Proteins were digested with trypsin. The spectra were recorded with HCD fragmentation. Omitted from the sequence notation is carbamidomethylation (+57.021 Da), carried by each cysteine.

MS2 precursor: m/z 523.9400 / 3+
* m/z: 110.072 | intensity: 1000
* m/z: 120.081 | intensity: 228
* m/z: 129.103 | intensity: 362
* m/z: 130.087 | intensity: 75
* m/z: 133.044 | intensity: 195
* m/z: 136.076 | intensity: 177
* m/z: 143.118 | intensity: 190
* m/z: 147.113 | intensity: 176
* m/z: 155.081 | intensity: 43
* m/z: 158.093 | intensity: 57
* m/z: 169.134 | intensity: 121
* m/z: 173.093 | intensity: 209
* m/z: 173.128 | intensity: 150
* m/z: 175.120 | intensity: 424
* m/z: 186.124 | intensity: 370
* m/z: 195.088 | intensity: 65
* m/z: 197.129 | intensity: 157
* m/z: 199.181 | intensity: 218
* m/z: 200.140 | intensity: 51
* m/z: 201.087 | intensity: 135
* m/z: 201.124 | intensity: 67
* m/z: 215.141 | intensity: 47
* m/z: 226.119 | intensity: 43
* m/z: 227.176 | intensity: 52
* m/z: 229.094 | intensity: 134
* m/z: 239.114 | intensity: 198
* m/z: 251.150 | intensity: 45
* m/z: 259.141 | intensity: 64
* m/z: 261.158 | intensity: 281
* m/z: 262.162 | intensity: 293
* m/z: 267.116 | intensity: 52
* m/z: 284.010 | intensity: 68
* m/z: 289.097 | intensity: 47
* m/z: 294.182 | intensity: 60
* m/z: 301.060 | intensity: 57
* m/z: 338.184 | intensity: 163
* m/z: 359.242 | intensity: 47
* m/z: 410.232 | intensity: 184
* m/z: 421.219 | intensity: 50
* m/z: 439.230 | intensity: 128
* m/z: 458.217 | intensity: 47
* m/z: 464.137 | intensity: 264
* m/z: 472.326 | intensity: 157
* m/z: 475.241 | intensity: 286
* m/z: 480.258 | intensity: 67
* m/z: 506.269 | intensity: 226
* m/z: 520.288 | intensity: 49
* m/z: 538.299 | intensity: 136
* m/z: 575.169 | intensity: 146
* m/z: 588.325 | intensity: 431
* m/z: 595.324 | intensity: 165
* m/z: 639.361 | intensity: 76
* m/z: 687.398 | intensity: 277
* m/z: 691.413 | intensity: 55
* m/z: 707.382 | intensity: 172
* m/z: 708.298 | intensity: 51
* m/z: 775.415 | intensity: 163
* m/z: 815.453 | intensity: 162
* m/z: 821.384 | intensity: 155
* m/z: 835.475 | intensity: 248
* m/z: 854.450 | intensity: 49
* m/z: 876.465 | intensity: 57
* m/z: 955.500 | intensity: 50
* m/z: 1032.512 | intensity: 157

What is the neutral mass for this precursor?
1568.798 Da [(m/z − 1.00728) × 3].

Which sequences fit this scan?
HTSLVGCQVIHYR - 0.99

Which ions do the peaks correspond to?
110.072 (imm H), 133.044 (imm C(cam)), 136.076 (imm Y), 158.093 (y1-NH3), 175.120 (y1), 239.114 (b2), 338.184 (y2), 421.219 (b4-H2O), 439.230 (b4), 458.217 (y3-NH3), 475.241 (y3), 520.288 (b5-H2O), 538.299 (b5), 588.325 (y4), 595.324 (b6), 687.398 (y5), 815.453 (y6), 1032.512 (y8)

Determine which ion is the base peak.
Ion: imm H. m/z: 110.072. Corresponds to the immonium ion of histidine.

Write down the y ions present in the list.
y1, y2, y3, y4, y5, y6 and y8.

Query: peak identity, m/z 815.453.
Ion y6 is the peak at m/z 815.453: the last 6 residues (QVIHYR), charge 1+.